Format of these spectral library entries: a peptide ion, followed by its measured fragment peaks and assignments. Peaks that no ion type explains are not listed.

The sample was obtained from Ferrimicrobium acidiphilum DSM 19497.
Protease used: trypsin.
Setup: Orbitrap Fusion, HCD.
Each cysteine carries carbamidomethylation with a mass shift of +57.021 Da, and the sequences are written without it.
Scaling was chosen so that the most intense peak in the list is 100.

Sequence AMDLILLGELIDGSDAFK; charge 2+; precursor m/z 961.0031
227.1761 (5) [LI internal]
318.1115 (19) [b3]
342.1990 (3) [DLI internal]
365.2161 (3) [y3]
403.2009 (8) [a4]
413.2389 (7) [LLGE internal]
431.1957 (22) [b4]
473.2447 (4) [MDLI internal]
516.2824 (5) [a5]
544.2803 (24) [b5]
624.2984 (18) [y6]
629.3698 (4) [a6]
657.3649 (25) [b6]
739.3246 (16) [y7]
770.4529 (11) [b7]
827.4688 (4) [b8]
852.4102 (16) [y8]
956.5148 (7) [b9]
965.4921 (11) [y9]
1094.5327 (17) [y10]
1151.5569 (100) [y11]
1264.6398 (38) [y12]
1377.7214 (43) [y13]
Conf.: 99%

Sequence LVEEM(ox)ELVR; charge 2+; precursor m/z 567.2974
175.1185 (8) [y1]
185.1645 (50) [a2]
201.1227 (5) [VE-CO internal]
213.1593 (23) [b2]
229.1177 (7) [VE internal]
274.1869 (6) [y2]
342.1991 (2) [b3]
387.2709 (5) [y3]
461.2200 (3) [y7++]
510.7556 (5) [y8++]
516.3122 (6) [y4]
663.3497 (9) [y5]
728.3925 (6) [y6-CH4SO]
792.3942 (21) [y6]
857.4368 (24) [y7-CH4SO]
903.4257 (8) [y7-H2O]
921.4363 (100) [y7]
1020.5059 (12) [y8]
Conf.: 99%

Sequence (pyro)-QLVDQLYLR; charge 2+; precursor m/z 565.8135
136.0757 (1) [imm(Y)]
175.1189 (24) [y1]
187.1077 (2) [VD-CO internal]
197.1285 (11) [a2]
215.1028 (11) [VD internal]
225.1236 (4) [b2]
244.0929 (15) [DQ internal]
249.1598 (2) [LY-CO internal]
271.1761 (3) [y2-NH3]
277.1545 (1) [LY internal]
288.2034 (24) [y2]
296.1971 (10) [a3]
324.1920 (18) [b3]
343.1617 (12) [VDQ internal]
357.1794 (4) [DQL internal]
395.7091 (2) [y6-NH3++]
411.2233 (2) [a4]
434.2409 (2) [y3-NH3]
439.2192 (15) [b4]
445.2389 (1) [y7-NH3++]
451.2671 (61) [y3]
456.2457 (9) [LVDQ internal]
547.3279 (2) [y4-NH3]
549.2669 (2) [b5-H2O]
662.3530 (2) [b6-H2O]
675.3833 (15) [y5-NH3]
680.3625 (11) [b6]
692.4096 (44) [y5]
789.4267 (5) [y6-H2O]
790.4120 (17) [y6-NH3]
807.4360 (100) [y6]
888.4991 (1) [y7-H2O]
906.5030 (9) [y7]
Conf.: 99%

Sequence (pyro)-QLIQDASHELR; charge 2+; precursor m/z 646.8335
175.1184 (21) [y1]
288.2046 (23) [y2]
310.2115 (23) [a3]
414.2046 (14) [y7++]
417.2483 (14) [y3]
469.2285 (31) [y8-H2O++]
469.7235 (45) [y8-NH3++]
478.2359 (20) [y8++]
534.7789 (18) [y9++]
554.3043 (24) [y4]
637.8276 (12) [parent-H2O++]
638.3264 (31) [parent-NH3++]
641.3415 (39) [y5]
712.3751 (55) [y6]
827.4061 (100) [y7]
938.4337 (20) [y8-NH3]
955.4608 (48) [y8]
1005.4800 (24) [b9]
Conf.: 99%